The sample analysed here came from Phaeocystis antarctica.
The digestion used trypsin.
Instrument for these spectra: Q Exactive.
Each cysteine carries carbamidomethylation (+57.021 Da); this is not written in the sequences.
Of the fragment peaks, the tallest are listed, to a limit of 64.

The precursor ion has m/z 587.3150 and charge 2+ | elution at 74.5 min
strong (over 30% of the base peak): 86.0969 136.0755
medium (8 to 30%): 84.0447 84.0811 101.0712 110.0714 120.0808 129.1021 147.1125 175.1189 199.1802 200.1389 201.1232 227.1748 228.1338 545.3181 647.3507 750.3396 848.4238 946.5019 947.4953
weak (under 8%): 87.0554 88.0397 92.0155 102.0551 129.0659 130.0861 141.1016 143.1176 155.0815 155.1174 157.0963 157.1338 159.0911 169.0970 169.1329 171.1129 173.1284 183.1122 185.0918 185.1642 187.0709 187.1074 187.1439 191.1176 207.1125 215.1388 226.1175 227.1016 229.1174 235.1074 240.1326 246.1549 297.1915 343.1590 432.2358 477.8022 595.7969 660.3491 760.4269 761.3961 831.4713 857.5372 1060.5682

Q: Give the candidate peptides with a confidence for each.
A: NLDALPEFVR
Estimated confidence: confident

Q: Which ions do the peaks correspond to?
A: 175.1189 [y1], 647.3507 [y5], 760.4269 [y6], 831.4713 [y7], 946.5019 [y8], 228.1338 [b2], 343.1590 [b3], 87.0554 [a1], 200.1389 [a2], 84.0447 [imm E-H2O], 86.0969 [imm L/I], 88.0397 [imm D], 102.0551 [imm E], 120.0808 [imm F]

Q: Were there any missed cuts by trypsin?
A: The peptide contains none.

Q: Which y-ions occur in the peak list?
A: y1, y5, y6, y7 and y8.